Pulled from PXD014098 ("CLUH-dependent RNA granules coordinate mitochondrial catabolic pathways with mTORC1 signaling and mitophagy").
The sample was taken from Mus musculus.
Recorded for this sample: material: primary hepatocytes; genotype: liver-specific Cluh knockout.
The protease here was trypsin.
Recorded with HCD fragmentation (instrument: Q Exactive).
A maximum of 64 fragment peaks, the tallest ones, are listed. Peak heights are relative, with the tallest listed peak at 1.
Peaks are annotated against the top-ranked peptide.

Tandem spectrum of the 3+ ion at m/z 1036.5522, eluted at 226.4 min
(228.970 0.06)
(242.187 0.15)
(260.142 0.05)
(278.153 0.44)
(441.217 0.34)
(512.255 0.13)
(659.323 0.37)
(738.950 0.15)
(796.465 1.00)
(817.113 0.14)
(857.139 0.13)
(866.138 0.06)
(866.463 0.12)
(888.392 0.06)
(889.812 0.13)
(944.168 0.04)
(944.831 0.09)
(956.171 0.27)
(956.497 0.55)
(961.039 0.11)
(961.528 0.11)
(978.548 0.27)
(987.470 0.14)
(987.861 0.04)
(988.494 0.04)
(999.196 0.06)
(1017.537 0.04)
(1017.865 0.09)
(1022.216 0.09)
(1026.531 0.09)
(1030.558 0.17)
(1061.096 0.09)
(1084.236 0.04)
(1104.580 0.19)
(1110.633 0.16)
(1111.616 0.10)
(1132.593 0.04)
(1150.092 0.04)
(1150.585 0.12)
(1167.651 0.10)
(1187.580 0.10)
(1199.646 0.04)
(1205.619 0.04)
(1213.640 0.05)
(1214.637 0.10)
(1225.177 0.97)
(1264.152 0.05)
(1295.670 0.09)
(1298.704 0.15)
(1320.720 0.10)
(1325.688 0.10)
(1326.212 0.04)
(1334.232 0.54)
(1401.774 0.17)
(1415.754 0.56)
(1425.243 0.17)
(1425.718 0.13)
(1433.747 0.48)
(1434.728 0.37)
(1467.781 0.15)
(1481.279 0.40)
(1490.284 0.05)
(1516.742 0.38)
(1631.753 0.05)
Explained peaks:
- b2, 242.187
- y2-H2O, 260.142
- y2, 278.153
- y3, 441.217
- y4, 512.255
- y5, 659.323
- b12^2, 738.950
- b13^2, 796.465
- y7, 888.392
- b16^2, 961.039
- y8, 987.470
- parent-H2O^3, 1030.558
- b18^2, 1061.096
- b19^2, 1110.633
- y19^2, 1150.092
- y19^2+i, 1150.585
- b20^2, 1167.651
- y10, 1187.580
- y20-H2O^2, 1205.619
- b21^2, 1225.177
- y21^2, 1264.152
- b22^2, 1298.704
- b23^2, 1334.232
- b24^2, 1415.754
- y24-NH3^2, 1425.243
- y24^2, 1433.747
- b25^2, 1481.279
- y13, 1516.742
- y14, 1631.753
Plausible peptides:
1. LKPLEVELRRLEDLSESIVNDFAYMK (near certain)
Cleavages seen: 14 of 25
Source protein: Transmembrane emp24 domain-containing protein 10 (Tmed10, Q9D1D4)
Residues whose order the peaks leave open: L1-K2, P3-E5, V6-E7, L8-E12, L14-E16, S17-I18